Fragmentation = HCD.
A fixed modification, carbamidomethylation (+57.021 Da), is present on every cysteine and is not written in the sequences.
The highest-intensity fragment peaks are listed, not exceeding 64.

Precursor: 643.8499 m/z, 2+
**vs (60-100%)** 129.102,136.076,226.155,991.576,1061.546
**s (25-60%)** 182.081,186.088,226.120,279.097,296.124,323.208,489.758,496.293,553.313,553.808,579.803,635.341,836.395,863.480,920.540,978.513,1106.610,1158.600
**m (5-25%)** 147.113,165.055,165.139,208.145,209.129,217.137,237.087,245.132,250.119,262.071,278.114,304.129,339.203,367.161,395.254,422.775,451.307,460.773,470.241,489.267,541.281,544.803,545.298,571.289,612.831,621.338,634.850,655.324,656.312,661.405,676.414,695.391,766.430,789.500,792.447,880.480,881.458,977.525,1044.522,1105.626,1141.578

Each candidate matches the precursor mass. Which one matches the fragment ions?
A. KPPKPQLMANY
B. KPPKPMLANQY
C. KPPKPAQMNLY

A

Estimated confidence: confident, 99%
Marked peaks: 182.081: y1; 296.124: y2; 367.161: y3; 836.395: y7; 1061.546: y9; 1158.600: y10; 579.803: y10^2; 226.155: b2; 323.208: b3; 451.307: b4; 676.414: b6; 789.500: b7; 395.254: b7^2; 920.540: b8; 460.773: b8^2; 991.576: b9; 496.293: b9^2; 1105.626: b10; 553.313: b10^2; 278.114: y2-H2O; 279.097: y2-NH3; 1044.522: y9-NH3; 1141.578: y10-NH3; 571.289: y10-NH3^2; 208.145: b2-H2O; 209.129: b2-NH3; 544.803: b10-NH3^2; 634.850: parent-H2O^2; 635.341: parent-NH3^2; 186.088: int. AN; 217.137: int. LM-CO; 226.120: int. PQ; 245.132: int. LM; 339.203: int. PQL; 470.241: int. PQLM; 541.281: int. PQLMA; 655.324: int. PQLMAN; 661.405: int. PPKPQL; 695.391: int. PKPQLM; 136.076: Y immonium